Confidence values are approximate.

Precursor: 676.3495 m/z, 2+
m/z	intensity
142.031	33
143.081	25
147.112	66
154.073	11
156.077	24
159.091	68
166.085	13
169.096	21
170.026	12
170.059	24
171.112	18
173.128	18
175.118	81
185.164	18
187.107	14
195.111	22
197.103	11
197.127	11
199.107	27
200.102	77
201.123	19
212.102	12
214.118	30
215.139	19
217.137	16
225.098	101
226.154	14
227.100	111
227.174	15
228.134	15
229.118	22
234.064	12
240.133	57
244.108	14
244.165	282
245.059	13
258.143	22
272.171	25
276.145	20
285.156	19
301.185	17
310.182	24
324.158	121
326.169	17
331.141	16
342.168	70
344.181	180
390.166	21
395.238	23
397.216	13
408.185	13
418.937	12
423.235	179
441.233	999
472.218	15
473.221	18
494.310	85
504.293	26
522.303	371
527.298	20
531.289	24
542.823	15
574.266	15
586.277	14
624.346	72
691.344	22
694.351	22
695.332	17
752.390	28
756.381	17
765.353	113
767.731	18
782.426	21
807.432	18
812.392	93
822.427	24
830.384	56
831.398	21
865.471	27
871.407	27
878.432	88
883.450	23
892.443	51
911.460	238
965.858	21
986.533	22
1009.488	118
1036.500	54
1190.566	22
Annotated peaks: 344.181: y3, 441.233: y4, 830.384: y7, 225.098: b2, 423.235: b4, 522.303: b5, 310.182: b6^2, 911.460: b8, 229.118: y2-H2O, 326.169: y3-H2O, 504.293: b5-H2O, 197.103: a2, 395.238: a4, 494.310: a5, 169.096: int(SV-H2O), 187.107: int(SV), 195.111: int(PP), 197.127: int(VP), 199.107: int(EP-CO), 227.100: int(EP), 324.158: int(EPP), 390.166: int(PYE)
Peptide matches:
#1 HSVVVPYEPPEV (0.99)
Mods: none; Elemental formula: C63H94N14O19; Theoretical neutral mass: 1350.6820 Da; Error: +1.8 ppm; Explained intensity: 54%; Bond coverage: 6 of 11; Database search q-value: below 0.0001; From protein: Cellular tumor antigen p53 (TP53, P04637); Location: 214-225; Termini: one end was not made by the enzyme; Order not shown by the fragments: H1-S2, Y7-E8, P10-V12

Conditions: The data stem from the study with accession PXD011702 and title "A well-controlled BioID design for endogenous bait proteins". Sampled organism(s): Homo sapiens. Sample details: strain: HCT116; material: cells; treatment: doxorubicin and biotin; dose: doxorubicin 1 µM; biotin 50 µM; time: 24 h; medium: McCoy's 5A with dialyzed FBS; extract: streptavidin enrichment of biotinylated proteins. The digestion used trypsin. Spectrometer: Q Exactive. The software merged each recognised isotope cluster into one peak at charge 1.